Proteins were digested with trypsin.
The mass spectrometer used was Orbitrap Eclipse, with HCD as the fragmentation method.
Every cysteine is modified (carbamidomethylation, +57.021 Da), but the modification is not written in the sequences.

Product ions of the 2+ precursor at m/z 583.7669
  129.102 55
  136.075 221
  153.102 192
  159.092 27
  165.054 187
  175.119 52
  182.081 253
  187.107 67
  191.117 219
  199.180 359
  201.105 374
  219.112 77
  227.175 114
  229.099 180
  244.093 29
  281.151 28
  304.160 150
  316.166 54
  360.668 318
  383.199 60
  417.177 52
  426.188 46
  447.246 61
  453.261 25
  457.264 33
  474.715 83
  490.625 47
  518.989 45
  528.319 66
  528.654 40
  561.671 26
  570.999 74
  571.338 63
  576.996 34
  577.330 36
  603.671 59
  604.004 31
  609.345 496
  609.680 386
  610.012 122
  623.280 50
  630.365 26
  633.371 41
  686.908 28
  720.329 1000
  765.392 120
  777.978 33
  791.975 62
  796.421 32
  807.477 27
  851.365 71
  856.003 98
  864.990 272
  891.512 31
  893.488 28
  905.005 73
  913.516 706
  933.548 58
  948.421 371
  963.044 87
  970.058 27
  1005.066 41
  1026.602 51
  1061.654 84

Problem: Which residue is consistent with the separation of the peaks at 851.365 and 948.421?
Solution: With a residue mass of 97.053, proline (P) matches the gap of 97.056.

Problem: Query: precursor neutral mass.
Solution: 1165.519 Da. Working: subtract the proton mass 1.00728 from the m/z, then multiply by 2.

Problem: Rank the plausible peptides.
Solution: AFPMPGFDER
How sure: near certain, 99%

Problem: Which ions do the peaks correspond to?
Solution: 175.119 [y1], 191.117 [a2], 201.105 [b2-18], 219.112 [b2], 304.160 [y2], 316.166 [b3], 360.668 [y6^2+], 417.177 [internal PGFD], 426.188 [y7^2+], 474.715 [y8^2+], 623.280 [y5], 720.329 [y6], 851.365 [y7], 948.421 [y8]

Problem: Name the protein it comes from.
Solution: Serine hydroxymethyltransferase (Shmt2, G3HW36), residues 495 to 504; number of other genes with the same peptide: 1.

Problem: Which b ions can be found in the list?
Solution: b2 and b3.

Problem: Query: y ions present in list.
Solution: y1, y2, y5, y6, y7 and y8.

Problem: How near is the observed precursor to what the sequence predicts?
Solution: Against the calculated m/z of 583.7686, the error is -2.9 ppm.